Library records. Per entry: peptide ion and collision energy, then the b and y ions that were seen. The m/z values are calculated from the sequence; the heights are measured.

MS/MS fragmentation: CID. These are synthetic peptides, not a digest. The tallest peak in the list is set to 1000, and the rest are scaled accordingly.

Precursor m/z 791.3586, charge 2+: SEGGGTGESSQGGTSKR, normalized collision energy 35
1194.571(175) y12|1192.471(80) b14|1093.523(120) y11|1036.502(54) y10|907.459(138) y9|849.322(53) b10
820.427(37) y8|733.395(350) y7|704.303(48) b16 2+|683.321(1000) y15 2+|675.258(138) b8|654.811(205) y14 2+
605.337(109) y6|489.194(71) b6|454.233(55) y9 2+|390.246(166) y3

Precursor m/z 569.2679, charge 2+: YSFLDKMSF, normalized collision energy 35
974.465(3) y8|972.450(271) b8|885.417(2) b7|754.377(3) b6|740.365(4) y6|627.281(49) y5
626.282(1) b5|512.254(9) y4|511.255(6) b4|487.736(19) y8 2+|486.728(1000) b8 2+|444.220(18) y7 2+
443.212(5) b7 2+|398.171(6) b3|384.159(1) y3|370.686(3) y6 2+|314.144(5) y5 2+|253.118(3) y2
166.086(50) y1

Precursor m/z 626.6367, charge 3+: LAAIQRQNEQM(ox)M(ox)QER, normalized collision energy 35
1299.647(1) b11|1225.494(2) y9|1152.612(7) b10|1097.435(6) y8|1024.553(19) b9|983.392(16) y7
895.511(17) b8|882.909(167) y14 2+|854.349(71) y6|852.396(41) b14 2+|847.391(1000) y13 2+|811.872(291) y12 2+
787.874(13) b13 2+|781.468(23) b7|755.330(505) y11 2+|726.291(49) y5|723.845(32) b12 2+|691.301(174) y10 2+
653.409(16) b6|650.327(20) b11 2+|613.250(28) y9 2+|579.255(27) y4|576.810(54) b10 2+|549.221(31) y8 2+
512.780(56) b9 2+|497.308(18) b5|492.200(19) y7 2+|448.259(22) b8 2+|432.220(18) y3|427.678(34) y6 2+
391.238(9) b7 2+|369.250(40) b4|363.649(17) y5 2+|327.208(1) b6 2+|304.162(12) y2|290.131(2) y4 2+
256.166(68) b3|185.128(40) b2|175.119(1) y1

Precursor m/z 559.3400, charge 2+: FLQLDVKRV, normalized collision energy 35
1000.594(4) b8|970.604(13) y8|857.520(739) y7|844.493(11) b7|729.462(1000) y6|716.398(86) b6
617.329(351) b5|616.378(778) y5|502.302(199) b4|501.351(628) y4|500.801(331) b8 2+|485.806(339) y8 2+
429.264(668) y7 2+|402.282(209) y3|389.218(420) b3|365.235(23) y6 2+|308.692(13) y5 2+|274.187(169) y2
261.160(226) b2|251.179(27) y4 2+

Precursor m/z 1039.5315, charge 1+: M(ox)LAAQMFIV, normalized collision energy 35
922.453(1000) b8|809.368(385) b7|779.412(8) y7|708.375(25) y6|662.300(135) b6|637.338(46) y5
531.260(42) b5|509.279(4) y4|403.201(22) b4|332.164(9) b3

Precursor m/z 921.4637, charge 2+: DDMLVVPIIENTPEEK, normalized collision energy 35
1726.893(1) y15|1695.815(7) b15|1566.772(3) b14|1480.826(4) y13|1437.729(1) b13|1367.742(63) y12
1340.677(67) b12|1268.673(311) y11|1239.629(12) b11|1169.605(1000) y10|1125.586(17) b10|1072.552(14) y9
996.543(34) b9|959.468(35) y8|883.459(28) b8|863.950(23) y15 2+|846.384(72) y7|806.437(20) y14 2+
770.375(7) b7|740.917(13) y13 2+|717.341(32) y6|684.374(2) y12 2+|673.323(358) b6|634.840(15) y11 2+
603.298(17) y5|585.306(10) y10 2+|574.254(292) b5|502.251(63) y4|480.238(5) y8 2+|475.186(107) b4
405.198(2) y3|362.102(60) b3|276.155(4) y2